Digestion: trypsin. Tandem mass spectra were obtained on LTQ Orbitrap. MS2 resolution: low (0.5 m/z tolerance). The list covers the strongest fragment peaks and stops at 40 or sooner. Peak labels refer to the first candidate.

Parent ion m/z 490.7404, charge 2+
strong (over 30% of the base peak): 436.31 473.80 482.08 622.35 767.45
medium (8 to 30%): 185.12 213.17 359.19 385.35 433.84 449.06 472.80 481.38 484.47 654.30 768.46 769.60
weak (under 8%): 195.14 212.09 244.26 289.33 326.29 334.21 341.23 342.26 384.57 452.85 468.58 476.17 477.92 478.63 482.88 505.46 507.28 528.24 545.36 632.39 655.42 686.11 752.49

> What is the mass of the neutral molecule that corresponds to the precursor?
979.466 Da, i.e. (m/z − 1.00728) × 2.

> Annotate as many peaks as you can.
b2-NH3	195.14
b2	212.09
y2	289.33
b3-H2O	341.23
b3	359.19
y5^2	385.35
y6^2	433.84
y3	436.31
precursor-H2O^2	482.08
b4-NH3	528.24
b4	545.36
y4	622.35
y5-NH3	752.49

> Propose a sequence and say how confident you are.
NPFWFNR
Match probability: 99%